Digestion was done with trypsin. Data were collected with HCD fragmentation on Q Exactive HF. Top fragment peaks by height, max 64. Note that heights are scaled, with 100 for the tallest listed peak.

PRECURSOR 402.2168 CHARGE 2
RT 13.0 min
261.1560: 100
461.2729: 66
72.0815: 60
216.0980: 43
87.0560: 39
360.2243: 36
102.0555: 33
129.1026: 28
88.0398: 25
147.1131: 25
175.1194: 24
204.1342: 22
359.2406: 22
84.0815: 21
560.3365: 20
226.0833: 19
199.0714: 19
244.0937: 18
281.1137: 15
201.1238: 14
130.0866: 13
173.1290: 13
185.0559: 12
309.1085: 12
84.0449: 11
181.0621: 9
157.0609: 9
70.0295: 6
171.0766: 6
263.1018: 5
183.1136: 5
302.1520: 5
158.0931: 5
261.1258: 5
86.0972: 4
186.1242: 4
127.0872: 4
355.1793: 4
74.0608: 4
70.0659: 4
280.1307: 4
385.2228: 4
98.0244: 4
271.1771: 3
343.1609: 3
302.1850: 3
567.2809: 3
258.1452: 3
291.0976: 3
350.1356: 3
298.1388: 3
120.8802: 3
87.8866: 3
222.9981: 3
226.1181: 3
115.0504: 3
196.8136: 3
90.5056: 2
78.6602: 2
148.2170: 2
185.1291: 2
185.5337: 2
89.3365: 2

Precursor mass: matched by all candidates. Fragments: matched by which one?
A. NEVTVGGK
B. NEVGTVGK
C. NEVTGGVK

The answer is A, NEVTVGGK. Totals of matched b and y ions: 8 for A, 6 for B and 6 for C.

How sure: confident, 99%
Interpreted peaks: 147.1131 -> y1 | 204.1342 -> y2 | 261.1560 -> y3 | 360.2243 -> y4 | 461.2729 -> y5 | 560.3365 -> y6 | 244.0937 -> b2 | 343.1609 -> b3 | 129.1026 -> y1-H2O | 130.0866 -> y1-NH3 | 186.1242 -> y2-H2O | 226.0833 -> b2-H2O | 87.0560 -> a1 | 216.0980 -> a2 | 115.0504 -> int GG | 173.1290 -> int VT-CO | 183.1136 -> int VT-H2O | 201.1238 -> int VT | 258.1452 -> int TVG | 72.0815 -> V immonium | 74.0608 -> T immonium | 84.0449 -> E-H2O immonium | 84.0815 -> K-NH3 immonium | 102.0555 -> E immonium